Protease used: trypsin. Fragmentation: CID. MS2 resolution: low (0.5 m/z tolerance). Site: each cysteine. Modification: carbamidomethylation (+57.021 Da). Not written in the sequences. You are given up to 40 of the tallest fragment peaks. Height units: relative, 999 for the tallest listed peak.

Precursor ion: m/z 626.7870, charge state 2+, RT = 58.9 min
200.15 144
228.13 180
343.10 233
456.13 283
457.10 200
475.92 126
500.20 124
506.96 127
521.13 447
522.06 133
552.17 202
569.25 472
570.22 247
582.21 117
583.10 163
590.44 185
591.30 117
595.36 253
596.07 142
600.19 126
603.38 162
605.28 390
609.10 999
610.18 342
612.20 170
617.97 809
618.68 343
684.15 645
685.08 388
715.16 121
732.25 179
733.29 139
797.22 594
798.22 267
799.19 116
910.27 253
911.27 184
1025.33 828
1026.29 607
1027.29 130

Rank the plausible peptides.
NLDLIM[Dioxidation]GCER - 90%

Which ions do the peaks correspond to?
a2	200.15
b2	228.13
b3	343.10
b4	456.13
y4	521.13
y4 13C	522.06
b5-NH3	552.17
b5	569.25
precursor-H2O++	617.97
precursor-NH3++	618.68
y5	684.15
b6-NH3	715.16
b6	732.25
y6	797.22
y6 13C	798.22
y7	910.27
y7 13C	911.27
y8	1025.33
y8 13C	1026.29

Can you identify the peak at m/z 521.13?
That's y4 at m/z 521.13, in other words the last 4 residues (GCER), charge 1+.

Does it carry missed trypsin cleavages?
The peptide contains none.